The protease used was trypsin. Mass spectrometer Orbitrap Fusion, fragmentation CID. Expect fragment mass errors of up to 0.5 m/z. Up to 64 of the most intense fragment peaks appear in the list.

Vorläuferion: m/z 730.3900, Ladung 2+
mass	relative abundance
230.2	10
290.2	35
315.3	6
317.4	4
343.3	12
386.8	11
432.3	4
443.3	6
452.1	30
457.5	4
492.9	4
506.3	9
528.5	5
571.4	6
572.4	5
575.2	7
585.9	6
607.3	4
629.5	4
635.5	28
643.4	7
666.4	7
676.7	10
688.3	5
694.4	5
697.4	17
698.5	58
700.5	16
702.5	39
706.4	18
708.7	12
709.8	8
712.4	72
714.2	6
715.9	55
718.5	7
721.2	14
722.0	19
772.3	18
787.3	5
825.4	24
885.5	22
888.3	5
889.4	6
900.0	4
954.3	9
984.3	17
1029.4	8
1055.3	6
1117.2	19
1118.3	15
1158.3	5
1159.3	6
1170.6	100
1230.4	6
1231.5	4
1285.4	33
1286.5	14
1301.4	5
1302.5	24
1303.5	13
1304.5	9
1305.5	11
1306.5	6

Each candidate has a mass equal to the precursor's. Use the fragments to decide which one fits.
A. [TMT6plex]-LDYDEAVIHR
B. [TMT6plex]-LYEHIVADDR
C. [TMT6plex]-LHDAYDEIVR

Selected: B, [TMT6plex]-LYEHIVADDR.

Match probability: 99%
Labelled peaks:
- y2, 290.2
- a1, 315.3
- b1, 343.3
- b2, 506.3
- y5, 575.2
- a3, 607.3
- b3, 635.5
- y6, 688.3
- p-H2O++, 721.2
- b4, 772.3
- y7, 825.4
- b5, 885.5
- y8, 954.3
- b6, 984.3
- b8, 1170.6
- b9, 1285.4
- b9 iso1, 1286.5